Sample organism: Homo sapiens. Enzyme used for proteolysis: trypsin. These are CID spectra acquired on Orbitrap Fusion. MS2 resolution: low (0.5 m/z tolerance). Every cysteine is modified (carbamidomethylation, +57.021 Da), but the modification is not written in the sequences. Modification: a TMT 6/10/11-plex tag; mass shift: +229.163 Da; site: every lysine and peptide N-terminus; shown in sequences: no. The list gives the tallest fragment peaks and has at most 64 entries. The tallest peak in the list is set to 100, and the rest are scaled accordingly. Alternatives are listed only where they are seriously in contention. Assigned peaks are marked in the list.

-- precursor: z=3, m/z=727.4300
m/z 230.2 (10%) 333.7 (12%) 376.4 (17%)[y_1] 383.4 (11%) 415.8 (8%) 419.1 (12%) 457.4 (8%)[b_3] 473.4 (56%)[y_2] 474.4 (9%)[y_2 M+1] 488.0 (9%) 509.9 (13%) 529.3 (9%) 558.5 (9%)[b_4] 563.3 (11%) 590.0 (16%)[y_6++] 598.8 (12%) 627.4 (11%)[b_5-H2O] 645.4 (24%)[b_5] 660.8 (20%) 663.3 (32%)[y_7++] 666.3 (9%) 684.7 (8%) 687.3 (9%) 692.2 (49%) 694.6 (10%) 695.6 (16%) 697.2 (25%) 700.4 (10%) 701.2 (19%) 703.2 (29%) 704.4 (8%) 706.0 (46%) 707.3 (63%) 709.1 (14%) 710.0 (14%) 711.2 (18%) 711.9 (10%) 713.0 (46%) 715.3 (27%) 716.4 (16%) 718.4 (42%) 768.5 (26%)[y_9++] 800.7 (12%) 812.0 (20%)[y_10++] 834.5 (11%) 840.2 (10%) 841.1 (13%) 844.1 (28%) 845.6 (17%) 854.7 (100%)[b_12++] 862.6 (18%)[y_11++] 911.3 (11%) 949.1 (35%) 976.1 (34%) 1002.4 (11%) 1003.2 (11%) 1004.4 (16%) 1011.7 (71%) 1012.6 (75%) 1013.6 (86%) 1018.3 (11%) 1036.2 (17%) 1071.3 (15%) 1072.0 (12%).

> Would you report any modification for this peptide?
No, nothing to report.

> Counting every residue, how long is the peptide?
Peptide length = 14 residues.

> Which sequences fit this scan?
GGLTSPIFCSTKPK, near certain, 99%

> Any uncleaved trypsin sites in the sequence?
No missed cleavages.